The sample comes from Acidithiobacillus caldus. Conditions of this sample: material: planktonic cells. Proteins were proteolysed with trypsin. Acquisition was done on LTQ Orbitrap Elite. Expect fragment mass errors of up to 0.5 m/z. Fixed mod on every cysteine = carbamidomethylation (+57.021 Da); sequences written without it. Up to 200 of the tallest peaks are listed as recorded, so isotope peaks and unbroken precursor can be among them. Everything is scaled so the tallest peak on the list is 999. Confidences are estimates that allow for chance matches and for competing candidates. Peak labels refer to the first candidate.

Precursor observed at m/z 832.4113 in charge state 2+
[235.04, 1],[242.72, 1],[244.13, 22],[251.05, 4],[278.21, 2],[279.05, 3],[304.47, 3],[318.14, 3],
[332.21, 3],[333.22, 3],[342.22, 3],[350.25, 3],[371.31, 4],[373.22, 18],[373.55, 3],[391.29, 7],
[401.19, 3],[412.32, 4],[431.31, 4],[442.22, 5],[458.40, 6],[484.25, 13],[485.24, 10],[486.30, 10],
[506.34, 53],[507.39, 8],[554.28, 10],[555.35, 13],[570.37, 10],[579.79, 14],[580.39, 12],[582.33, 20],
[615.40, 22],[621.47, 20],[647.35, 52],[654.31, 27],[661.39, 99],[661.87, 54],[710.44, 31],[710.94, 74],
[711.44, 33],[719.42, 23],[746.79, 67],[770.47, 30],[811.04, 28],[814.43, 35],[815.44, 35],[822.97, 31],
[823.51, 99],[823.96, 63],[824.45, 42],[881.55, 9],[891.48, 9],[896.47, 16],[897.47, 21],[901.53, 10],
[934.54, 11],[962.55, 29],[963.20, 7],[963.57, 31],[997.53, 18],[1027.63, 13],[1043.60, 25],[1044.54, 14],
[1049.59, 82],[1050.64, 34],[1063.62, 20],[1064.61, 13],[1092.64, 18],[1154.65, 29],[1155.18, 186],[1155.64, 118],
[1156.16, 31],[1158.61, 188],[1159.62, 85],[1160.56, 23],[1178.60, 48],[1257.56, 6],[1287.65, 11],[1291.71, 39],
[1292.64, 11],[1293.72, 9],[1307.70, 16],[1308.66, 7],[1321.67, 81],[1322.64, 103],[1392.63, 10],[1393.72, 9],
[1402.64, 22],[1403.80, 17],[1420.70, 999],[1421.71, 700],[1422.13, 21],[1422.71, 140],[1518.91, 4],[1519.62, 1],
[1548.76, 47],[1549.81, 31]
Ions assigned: 244.13 -> y2 | 506.34 -> y4 | 962.55 -> y8 | 1049.59 -> y9 | 1178.60 -> y10 | 1291.71 -> y11 | 710.44 -> y12^2 | 615.40 -> b5 | 1043.60 -> b9 | 1158.61 -> b10 | 1321.67 -> b11 | 661.39 -> b11^2 | 1420.70 -> b12 | 1548.76 -> b13 | 823.51 -> p-H2O^2 | 507.39 -> y4 isotope | 1044.54 -> b9 isotope | 1050.64 -> y9 isotope | 1159.62 -> b10 isotope | 1292.64 -> y11 isotope | 1421.71 -> b12 isotope | 1549.81 -> b13 isotope
Peptide call: IMQLESHGFDYVKP
Posterior probability: 99%
Calculated mass: 1662.8076 Da
Mass error: +0.3 ppm
Matched intensity: 61%
Bonds covered: 10 of 13
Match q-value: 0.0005
Precursor neutral mass: 1662.808 Da
Order not shown by the fragments: I1-M2, H7-F9